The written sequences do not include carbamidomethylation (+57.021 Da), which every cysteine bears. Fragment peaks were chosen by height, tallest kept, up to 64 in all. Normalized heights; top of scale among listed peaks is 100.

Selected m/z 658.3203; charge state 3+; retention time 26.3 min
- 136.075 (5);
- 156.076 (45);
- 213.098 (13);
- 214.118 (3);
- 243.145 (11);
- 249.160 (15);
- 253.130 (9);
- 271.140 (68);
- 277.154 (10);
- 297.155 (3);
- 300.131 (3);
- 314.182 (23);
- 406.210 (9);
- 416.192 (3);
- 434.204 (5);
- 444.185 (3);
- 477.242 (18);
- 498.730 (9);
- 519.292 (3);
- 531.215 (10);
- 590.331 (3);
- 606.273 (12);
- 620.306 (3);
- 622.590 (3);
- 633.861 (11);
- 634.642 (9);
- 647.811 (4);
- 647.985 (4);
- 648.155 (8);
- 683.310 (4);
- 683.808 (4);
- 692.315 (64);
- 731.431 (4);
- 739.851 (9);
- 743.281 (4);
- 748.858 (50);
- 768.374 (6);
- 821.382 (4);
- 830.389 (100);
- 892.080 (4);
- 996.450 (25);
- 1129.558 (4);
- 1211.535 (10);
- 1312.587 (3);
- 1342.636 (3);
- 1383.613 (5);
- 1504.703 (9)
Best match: AK(gg)YLATSQPRPDSSGSGH [99%]
Modified residues: a diglycine remnant of ubiquitin on K2
Elemental formula: C82H129N27O30
Mass error: -0.4 ppm
Organism: Mus musculus
Measured neutral mass: 1971.939 Da
Assigned peaks:
- 136.075 (5) imm Y;
- 156.076 (45) y_1;
- 213.098 (13) y_2;
- 214.118 (3) ?;
- 243.145 (11) ?;
- 249.160 (15) int YL-CO;
- 253.130 (9) ?;
- 271.140 (68) ?;
- 277.154 (10) int YL;
- 297.155 (3) b_2-NH3;
- 300.131 (3) y_3;
- 314.182 (23) b_2;
- 406.210 (9) int K(gg)Y;
- 416.192 (3) ?;
- 434.204 (5) ?;
- 444.185 (3) y_5;
- 477.242 (18) b_3;
- 498.730 (9) y_10^2+;
- 519.292 (3) int K(gg)YL;
- 531.215 (10) y_6;
- 590.331 (3) b_4;
- 606.273 (12) y_12^2+;
- 620.306 (3) ?;
- 622.590 (3) ?;
- 633.861 (11) ?;
- 634.642 (9) y_17^3+;
- 647.811 (4) ?;
- 647.985 (4) ?;
- 648.155 (8) ?;
- 683.310 (4) y_14-H2O^2+;
- 683.808 (4) y_14-NH3^2+;
- 692.315 (64) y_14^2+;
- 731.431 (4) ?;
- 739.851 (9) y_15-H2O^2+;
- 743.281 (4) ?;
- 748.858 (50) y_15^2+;
- 768.374 (6) ?;
- 821.382 (4) y_16-H2O^2+;
- 830.389 (100) y_16^2+;
- 892.080 (4) ?;
- 996.450 (25) y_10;
- 1129.558 (4) ?;
- 1211.535 (10) y_12;
- 1312.587 (3) y_13;
- 1342.636 (3) ?;
- 1383.613 (5) y_14;
- 1504.703 (9) ?

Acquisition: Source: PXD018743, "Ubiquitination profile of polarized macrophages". The sample originates from Mus musculus. Proteins were cut into peptides with trypsin. Data were collected with HCD fragmentation on Q Exactive.